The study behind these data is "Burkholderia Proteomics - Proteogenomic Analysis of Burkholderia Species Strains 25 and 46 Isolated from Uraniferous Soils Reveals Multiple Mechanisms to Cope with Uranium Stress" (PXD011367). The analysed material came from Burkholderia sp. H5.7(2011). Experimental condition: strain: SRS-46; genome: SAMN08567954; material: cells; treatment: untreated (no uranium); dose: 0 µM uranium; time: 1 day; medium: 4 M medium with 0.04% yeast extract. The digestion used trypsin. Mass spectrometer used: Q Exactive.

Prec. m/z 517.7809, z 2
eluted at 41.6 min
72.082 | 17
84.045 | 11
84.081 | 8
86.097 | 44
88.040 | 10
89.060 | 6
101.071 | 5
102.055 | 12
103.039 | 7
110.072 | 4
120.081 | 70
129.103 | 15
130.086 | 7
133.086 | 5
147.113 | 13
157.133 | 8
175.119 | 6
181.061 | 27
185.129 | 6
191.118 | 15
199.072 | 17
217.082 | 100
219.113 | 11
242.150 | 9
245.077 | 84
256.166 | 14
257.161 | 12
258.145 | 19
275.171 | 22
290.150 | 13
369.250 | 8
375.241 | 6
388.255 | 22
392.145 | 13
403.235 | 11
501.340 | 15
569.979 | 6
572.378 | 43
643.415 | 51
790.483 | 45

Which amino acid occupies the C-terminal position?
Lysine, K.

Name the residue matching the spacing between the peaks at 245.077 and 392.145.
Taking the difference yields 147.068, in agreement with phenylalanine (F), residue mass 147.068.

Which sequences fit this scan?
DEFAALLQK
Conf.: very strong, 99%

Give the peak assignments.
imm E-H2O 84.045 | imm K-NH3 84.081 | imm L/I 86.097 | a(1) 88.040 | imm Q 101.071 | imm E 102.055 | imm F 120.081 | y(1)-H2O 129.103 | y(1)-NH3 130.086 | y(1) 147.113 | int. AL-CO 157.133 | int. AL 185.129 | int. FA-CO 191.118 | a(2) 217.082 | int. FA 219.113 | int. LQ 242.150 | b(2) 245.077 | int. AAL 256.166 | y(2)-H2O 257.161 | y(2)-NH3 258.145 | y(2) 275.171 | int. FAA 290.150 | int. AALL 369.250 | y(3) 388.255 | b(3) 392.145 | int. FAAL 403.235 | y(4) 501.340 | y(5) 572.378 | y(6) 643.415 | y(7) 790.483

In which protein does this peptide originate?
Type VI secretion system contractile sheath large subunit (CO711_28805, A0ABN5D4S3, Burkholderia cepacia), residues 22 to 30; number of other genes with the same peptide: 11.